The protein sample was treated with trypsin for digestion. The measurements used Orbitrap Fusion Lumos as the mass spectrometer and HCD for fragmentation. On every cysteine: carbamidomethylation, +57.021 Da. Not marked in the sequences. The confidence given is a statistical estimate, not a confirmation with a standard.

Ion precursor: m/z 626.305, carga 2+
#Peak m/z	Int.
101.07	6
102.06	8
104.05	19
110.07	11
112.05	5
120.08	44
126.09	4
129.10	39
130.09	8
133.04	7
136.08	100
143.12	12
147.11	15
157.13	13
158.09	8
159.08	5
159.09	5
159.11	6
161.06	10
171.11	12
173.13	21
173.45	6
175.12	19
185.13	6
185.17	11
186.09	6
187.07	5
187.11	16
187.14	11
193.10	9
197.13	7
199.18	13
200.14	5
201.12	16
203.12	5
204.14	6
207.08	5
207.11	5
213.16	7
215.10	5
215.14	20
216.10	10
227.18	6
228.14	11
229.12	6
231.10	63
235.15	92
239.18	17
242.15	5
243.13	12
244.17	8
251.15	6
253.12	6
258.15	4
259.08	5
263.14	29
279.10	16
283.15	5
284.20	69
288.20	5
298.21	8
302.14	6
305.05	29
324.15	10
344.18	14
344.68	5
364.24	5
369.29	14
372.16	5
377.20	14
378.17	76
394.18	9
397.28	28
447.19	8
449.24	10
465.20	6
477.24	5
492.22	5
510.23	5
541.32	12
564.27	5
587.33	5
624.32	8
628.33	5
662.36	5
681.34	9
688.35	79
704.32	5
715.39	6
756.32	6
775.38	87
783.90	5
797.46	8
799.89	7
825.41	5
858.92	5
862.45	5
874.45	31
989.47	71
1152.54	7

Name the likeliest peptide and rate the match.
VYDVSPVDMAR [99%]

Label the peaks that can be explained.
104.05 = M immonium, 136.08 = Y immonium, 158.09 = y1-NH3, 159.11 = VS-CO internal, 175.12 = y1, 187.11 = VS internal, 197.13 = PV internal, 215.10 = DV internal, 235.15 = a2, 263.14 = b2, 279.10 = YD internal, 302.14 = DVS internal, 344.68 = y6^2, 377.20 = y3, 378.17 = b3, 449.24 = a4, 465.20 = YDVS internal, 477.24 = b4, 492.22 = y4, 564.27 = b5, 688.35 = y6, 775.38 = y7, 874.45 = y8, 989.47 = y9, 1152.54 = y10

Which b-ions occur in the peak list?
b2, b3, b4 and b5.